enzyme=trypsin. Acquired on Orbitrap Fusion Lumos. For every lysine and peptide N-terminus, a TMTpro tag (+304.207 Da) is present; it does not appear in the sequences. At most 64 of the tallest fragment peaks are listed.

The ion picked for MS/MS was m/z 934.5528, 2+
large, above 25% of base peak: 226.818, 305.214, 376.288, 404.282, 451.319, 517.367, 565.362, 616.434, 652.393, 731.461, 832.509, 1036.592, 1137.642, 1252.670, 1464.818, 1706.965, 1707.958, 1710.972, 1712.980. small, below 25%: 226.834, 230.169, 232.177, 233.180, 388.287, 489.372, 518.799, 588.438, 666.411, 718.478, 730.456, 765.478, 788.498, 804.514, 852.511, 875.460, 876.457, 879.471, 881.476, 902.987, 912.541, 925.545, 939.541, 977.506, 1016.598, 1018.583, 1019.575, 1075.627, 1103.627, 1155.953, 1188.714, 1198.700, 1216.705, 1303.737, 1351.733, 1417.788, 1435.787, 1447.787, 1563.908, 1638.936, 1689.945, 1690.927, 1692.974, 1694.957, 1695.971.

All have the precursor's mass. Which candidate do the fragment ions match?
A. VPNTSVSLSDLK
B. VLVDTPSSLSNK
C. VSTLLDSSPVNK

VLVDTPSSLSNK, option B. Totals of matched b and y ions: 4 for A, 22 for B and 6 for C.

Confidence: 0.99
Fragment assignments: 305.214 -> whole tag; 376.288 -> a1; 404.282 -> b1; 451.319 -> y1; 489.372 -> a2; 517.367 -> b2; 518.799 -> y7++; 565.362 -> y2; 588.438 -> a3; 616.434 -> b3; 652.393 -> y3; 731.461 -> b4; 765.478 -> y4; 804.514 -> a5; 832.509 -> b5; 852.511 -> y5; 925.545 -> prec-H2O++; 939.541 -> y6; 1016.598 -> b7; 1018.583 -> y7-H2O; 1019.575 -> y7-NH3; 1036.592 -> y7; 1075.627 -> a8; 1103.627 -> b8; 1137.642 -> y8; 1188.714 -> a9; 1198.700 -> b9-H2O; 1216.705 -> b9; 1252.670 -> y9; 1303.737 -> b10; 1351.733 -> y10; 1417.788 -> b11; 1447.787 -> y11-NH3; 1464.818 -> y11